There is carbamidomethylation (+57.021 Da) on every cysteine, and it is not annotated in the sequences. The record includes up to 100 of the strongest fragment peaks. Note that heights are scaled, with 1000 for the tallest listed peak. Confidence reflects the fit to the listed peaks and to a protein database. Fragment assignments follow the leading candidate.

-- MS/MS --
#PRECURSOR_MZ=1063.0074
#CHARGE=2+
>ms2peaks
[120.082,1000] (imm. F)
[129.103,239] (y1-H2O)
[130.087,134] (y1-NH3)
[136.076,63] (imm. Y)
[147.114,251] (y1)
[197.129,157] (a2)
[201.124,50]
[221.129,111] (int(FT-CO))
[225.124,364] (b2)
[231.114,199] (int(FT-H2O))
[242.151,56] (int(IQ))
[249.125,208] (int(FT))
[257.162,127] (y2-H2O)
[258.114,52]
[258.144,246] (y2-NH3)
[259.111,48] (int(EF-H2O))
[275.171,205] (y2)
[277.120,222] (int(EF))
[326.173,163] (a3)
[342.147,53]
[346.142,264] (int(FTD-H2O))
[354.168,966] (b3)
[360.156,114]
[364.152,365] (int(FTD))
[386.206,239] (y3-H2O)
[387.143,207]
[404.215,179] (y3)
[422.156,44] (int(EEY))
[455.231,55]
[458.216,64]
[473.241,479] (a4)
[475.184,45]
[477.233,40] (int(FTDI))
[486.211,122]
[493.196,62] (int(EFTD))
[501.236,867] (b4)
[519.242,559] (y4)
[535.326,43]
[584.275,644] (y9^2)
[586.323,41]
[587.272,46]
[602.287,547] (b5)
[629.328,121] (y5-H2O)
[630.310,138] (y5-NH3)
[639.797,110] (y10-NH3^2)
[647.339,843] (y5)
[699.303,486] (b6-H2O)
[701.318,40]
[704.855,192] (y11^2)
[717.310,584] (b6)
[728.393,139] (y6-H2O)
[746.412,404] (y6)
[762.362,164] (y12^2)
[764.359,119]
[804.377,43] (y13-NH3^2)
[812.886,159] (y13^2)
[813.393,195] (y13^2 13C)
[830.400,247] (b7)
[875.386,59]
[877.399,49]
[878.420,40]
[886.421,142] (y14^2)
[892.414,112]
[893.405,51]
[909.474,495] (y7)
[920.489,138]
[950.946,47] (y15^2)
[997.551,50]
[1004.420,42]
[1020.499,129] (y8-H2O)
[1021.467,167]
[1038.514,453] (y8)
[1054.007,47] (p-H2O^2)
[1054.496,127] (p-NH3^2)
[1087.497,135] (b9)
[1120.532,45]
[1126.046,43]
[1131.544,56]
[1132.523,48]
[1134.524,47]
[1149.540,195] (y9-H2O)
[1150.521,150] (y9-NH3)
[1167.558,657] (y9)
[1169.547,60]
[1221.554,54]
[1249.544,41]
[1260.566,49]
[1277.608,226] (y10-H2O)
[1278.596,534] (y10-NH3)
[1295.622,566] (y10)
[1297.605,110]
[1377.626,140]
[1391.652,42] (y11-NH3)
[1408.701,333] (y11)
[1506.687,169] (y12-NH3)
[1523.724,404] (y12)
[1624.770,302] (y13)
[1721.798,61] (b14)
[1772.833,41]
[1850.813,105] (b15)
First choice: [Gln->pyro-Glu]-QLEFTDIQEEYVKDEQK
Certainty: secure, 99%
Elemental formula: C94H141N21O35; Monoisotopic mass: 2123.9899 Da; Precursor error: +4.9 ppm; Intensity explained: 88%; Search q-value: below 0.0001; Observed mass: 2124.000 Da

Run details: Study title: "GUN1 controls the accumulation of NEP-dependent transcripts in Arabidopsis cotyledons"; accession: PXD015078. In terms of species, the sample is from Arabidopsis thaliana. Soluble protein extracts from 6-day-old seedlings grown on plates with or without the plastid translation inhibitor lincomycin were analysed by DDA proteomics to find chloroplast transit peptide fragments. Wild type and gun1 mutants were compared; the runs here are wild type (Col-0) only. The sample was digested using trypsin. The instrument in this experiment was Q Exactive.